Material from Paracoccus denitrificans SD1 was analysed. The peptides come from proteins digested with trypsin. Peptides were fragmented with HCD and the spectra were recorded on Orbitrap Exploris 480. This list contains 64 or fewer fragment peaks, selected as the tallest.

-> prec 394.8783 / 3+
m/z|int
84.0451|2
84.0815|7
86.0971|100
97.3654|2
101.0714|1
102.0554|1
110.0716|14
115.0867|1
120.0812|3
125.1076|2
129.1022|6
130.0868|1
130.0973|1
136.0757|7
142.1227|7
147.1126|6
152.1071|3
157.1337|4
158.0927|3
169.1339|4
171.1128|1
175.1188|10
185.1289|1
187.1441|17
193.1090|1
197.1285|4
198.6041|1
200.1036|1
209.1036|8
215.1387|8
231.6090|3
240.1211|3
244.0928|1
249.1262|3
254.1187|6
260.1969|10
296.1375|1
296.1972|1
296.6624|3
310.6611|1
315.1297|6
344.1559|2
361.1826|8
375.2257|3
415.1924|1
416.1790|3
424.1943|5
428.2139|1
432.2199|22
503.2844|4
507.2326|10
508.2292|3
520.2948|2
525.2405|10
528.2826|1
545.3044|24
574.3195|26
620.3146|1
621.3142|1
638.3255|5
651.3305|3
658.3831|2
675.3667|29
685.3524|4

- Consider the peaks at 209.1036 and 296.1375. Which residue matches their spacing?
  That is a gap of 87.0339, so it matches serine (S) (residue mass 87.0320).

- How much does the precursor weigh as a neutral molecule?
  (m/z − 1.00728) × 3 = 1181.613 Da.

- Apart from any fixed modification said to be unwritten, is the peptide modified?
  Negative.

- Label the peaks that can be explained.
  175.1188 y1, 361.1826 y3, 432.2199 y4, 545.3044 y5, 658.3831 y6, 209.1036 b2, 296.1375 b3, 424.1943 b4, 525.2405 b5, 638.3255 b6, 158.0927 y1-NH3, 344.1559 y3-NH3, 415.1924 y4-NH3, 528.2826 y5-NH3, 507.2326 b5-H2O, 254.1187 b5-H2O++, 620.3146 b6-H2O, 310.6611 b6-H2O++, 157.1337 int. LA-CO, 185.1289 int. LA, 187.1441 int. TL-CO, 197.1285 int. TL-H2O, 215.1387 int. TL, 84.0451 imm(E-H2O), 86.0971 imm(L/I), 101.0714 imm(Q), 102.0554 imm(E), 110.0716 imm(H)

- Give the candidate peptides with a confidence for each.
  HASQTLLAGER - very high

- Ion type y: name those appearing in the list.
  y1, y3, y4, y5 and y6.